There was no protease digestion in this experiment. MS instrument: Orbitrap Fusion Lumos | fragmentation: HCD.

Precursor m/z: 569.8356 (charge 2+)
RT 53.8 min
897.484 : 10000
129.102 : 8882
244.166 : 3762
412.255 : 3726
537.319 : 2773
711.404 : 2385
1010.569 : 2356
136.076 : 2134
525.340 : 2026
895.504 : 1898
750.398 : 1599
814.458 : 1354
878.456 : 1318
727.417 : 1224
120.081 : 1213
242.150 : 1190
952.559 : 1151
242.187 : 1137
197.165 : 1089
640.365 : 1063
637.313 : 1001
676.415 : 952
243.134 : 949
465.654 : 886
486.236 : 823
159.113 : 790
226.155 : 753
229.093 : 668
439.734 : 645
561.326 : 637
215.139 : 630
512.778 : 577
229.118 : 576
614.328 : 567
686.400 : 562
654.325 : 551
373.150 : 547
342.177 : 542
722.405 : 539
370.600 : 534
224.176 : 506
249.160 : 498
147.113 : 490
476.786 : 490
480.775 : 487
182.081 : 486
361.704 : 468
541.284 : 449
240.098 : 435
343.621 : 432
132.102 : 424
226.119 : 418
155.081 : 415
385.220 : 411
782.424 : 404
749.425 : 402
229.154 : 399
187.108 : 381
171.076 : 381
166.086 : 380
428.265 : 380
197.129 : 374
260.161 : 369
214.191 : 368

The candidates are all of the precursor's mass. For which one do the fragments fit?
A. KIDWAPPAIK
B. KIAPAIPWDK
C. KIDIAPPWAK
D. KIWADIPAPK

Select D (KIWADIPAPK). The b and y ions that match come to 6 for A, 4 for B, 4 for C and 13 for D.

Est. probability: 99%
Peak assignments: 147.113: y1, 244.166: y2, 412.255: y4, 525.340: y5, 640.365: y6, 711.404: y7, 897.484: y8, 1010.569: y9, 242.187: b2, 428.265: b3, 614.328: b5, 727.417: b6, 895.504: b8, 129.102: y1-H2O, 226.155: y2-H2O, 224.176: b2-H2O, 214.191: a2, 561.326: precursor-NH3^2, 229.118: internal DI, 373.150: internal WAD, 486.236: internal IWAD